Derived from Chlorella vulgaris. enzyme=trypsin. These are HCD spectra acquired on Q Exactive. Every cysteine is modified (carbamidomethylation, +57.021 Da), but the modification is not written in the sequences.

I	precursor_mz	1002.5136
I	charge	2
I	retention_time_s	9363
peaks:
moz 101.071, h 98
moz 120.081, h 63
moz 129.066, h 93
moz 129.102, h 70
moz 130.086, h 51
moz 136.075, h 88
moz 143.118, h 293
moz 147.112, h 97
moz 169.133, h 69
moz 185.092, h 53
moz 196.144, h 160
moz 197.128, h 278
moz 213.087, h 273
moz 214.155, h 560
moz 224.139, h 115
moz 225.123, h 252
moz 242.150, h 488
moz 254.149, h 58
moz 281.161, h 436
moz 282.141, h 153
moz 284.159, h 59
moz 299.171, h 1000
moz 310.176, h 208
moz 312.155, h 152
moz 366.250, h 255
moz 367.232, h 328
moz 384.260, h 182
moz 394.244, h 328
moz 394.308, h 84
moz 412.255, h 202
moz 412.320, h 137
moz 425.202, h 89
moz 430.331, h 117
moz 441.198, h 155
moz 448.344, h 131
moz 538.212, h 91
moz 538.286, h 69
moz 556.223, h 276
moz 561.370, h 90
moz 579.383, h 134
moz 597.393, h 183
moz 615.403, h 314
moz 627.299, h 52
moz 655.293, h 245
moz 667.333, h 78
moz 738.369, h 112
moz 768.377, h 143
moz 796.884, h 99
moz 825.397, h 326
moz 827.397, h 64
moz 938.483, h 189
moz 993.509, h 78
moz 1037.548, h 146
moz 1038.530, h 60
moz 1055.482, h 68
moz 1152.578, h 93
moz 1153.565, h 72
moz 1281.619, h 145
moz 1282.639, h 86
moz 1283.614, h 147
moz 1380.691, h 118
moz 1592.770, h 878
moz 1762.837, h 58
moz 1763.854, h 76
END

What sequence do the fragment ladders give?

Precursor at m/z 1002.5136 and 2+, hence neutral mass 2003.013 Da.

Here is the y series, read from the C-terminus and starting from water plus a proton (19.018):
y1 147.112: +128.094 = K
y2 310.176: +163.064 = Y
y3 425.202: +115.026 = D
y4 538.286: +113.084 = L/I
y5 667.333: +129.047 = E
y6 738.369: +71.036 = A
y7 825.397: +87.028 = S
y8 938.483: +113.086 = L/I
y9 1037.548: +99.065 = V
y10 1152.578: +115.030 = D
y11 1281.619: +129.041 = E
y12 1380.691: +99.072 = V
y14 1592.770: +212.079 = a mass that would fit D + P
What remains between the final y ion and the whole peptide (MH+)? 411.25 = a gap of unknown composition

b fragments, read from the N-terminus, starting with one proton (1.007):
b2 242.150: +241.143 = a mass that would fit L/I + Q
b3 299.171: +57.021 = G
b4 412.255: +113.084 = L/I

Combined: <241.143>GL<212.079>VEDVLSAELDYK. These steps give only the mass of each gap. Any L could be I.

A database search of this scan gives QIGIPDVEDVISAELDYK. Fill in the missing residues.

241.143 = QI (calculated 241.143)
212.079 = PD (calculated 212.080)
The peptide's calculated mass is 2003.010 Da.

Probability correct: 99%
What each peak is: y1 (147.112), y2 (310.176), y3 (425.202), y4 (538.286), y5 (667.333), y6 (738.369), y7 (825.397), y8 (938.483), y9 (1037.548), y10 (1152.578), y11 (1281.619), y12 (1380.691), y14 (1592.770), y14 2+ (796.884), b2 (242.150), b3 (299.171), b4 (412.255), y1-H2O (129.102), y1-NH3 (130.086), b2-H2O (224.139), b2-NH3 (225.123), b3-H2O (281.161), b3-NH3 (282.141), b4-H2O (394.244), a1 (101.071), a2 (214.155), a4 (384.260), precursor-H2O 2+ (993.509), int(PD-CO) (185.092), int(PD) (213.087), int(PDV) (312.155), int(PDVE) (441.198), int(PDVED) (556.223), int(PDVEDV) (655.293), Y immonium (136.075)